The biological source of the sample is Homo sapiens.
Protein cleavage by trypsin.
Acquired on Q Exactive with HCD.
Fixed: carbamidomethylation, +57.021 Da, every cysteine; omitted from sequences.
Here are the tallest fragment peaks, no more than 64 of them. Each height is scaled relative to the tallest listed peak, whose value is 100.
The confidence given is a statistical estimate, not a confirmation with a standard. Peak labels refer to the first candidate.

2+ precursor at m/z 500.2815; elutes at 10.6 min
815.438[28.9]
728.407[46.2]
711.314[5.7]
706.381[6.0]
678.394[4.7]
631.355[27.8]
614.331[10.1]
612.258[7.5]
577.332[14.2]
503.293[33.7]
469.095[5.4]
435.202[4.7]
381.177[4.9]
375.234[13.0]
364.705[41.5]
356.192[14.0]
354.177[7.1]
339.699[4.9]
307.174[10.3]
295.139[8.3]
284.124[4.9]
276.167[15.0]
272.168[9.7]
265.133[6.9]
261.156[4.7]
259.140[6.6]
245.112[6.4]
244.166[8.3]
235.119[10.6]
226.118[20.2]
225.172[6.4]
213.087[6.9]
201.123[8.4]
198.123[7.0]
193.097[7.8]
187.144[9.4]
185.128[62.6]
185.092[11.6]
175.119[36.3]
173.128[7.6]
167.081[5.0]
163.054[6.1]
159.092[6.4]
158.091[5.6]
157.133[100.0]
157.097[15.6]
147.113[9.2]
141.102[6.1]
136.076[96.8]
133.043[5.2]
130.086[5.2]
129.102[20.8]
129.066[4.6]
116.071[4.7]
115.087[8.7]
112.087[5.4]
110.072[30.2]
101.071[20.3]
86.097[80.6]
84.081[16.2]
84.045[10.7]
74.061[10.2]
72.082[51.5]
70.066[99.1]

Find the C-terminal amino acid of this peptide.
Arginine [R].

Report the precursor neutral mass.
Evaluating 2 × (m/z − 1.00728) gives 998.548 Da.

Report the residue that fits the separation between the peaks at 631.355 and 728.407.
The difference is 97.052, which corresponds to proline (P), residue mass 97.053.

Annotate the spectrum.
y1+: 175.119
y2+: 276.167
y3+: 375.234
y4+: 503.293
y5+: 631.355
y6+: 728.407
y6++: 364.705
y7+: 815.438
b2+: 185.128
y1-NH3+: 158.091
y2-NH3+: 259.140
y5-NH3+: 614.331
y5-H2O++: 307.174
y6-NH3++: 356.192
b7-H2O+: 706.381
a2+: 157.133
a3+: 244.166
internal SP-CO: 157.097
internal SP-H2O: 167.081
internal LS-CO: 173.128
internal SP: 185.092
internal PQ-CO: 198.123
internal LS: 201.123
internal PQ: 226.118
internal PQQ: 354.177
immonium P: 70.066
immonium V: 72.082
immonium T: 74.061
immonium Q-NH3: 84.045
immonium L/I: 86.097
immonium Q: 101.071
immonium R-NH3: 112.087

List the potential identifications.
- ALSPQQVTR 99%

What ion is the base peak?
The annotation at m/z 157.133 is a2+, which stands for the first 2 residues (AL), charge 1+, minus CO.

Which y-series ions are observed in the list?
y1, y2, y3, y4, y5, y6 and y7.